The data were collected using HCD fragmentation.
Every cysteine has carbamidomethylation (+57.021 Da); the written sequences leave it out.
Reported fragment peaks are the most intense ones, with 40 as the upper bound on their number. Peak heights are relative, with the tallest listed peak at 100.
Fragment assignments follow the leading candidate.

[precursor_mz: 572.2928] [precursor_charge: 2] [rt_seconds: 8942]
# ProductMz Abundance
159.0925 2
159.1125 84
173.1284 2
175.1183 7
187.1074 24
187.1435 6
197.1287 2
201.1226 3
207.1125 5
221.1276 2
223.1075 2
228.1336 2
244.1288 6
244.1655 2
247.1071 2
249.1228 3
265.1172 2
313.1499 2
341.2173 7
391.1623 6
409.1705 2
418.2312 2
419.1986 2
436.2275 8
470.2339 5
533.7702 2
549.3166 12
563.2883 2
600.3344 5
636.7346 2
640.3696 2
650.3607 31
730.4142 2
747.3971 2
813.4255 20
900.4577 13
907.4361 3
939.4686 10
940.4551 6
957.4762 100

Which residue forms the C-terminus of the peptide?
Arginine, written R.

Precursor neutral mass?
The value is 1142.571 Da, the product of (m/z − 1.00728) and 2.

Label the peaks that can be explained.
159.11 is a2 | 175.12 is y1 | 187.11 is b2 | 228.13 is int IN | 244.13 is b3 | 247.11 is int YT-H2O | 265.12 is int YT | 313.15 is b4-H2O | 409.17 is int GSYT | 419.20 is y3-NH3 | 436.23 is y3 | 470.23 is y8-H2O^2 | 549.32 is y4 | 563.29 is p-H2O^2 | 650.36 is y5 | 813.43 is y6 | 900.46 is y7 | 939.47 is y8-H2O | 940.46 is y8-NH3 | 957.48 is y8

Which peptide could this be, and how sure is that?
{"SVGSYTINFR": "99%"}

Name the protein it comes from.
Zinc finger CCCH-type antiviral protein 1 (ZC3HAV1, Q7Z2W4), residues 568 to 577.

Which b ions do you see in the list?
b2 and b3.

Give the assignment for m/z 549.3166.
The ion at m/z 549.3166 is y4, corresponding to the last 4 residues (INFR), charge 1+.

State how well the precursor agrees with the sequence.
Taking 572.2933 as the calculated m/z, the error equals -0.9 ppm.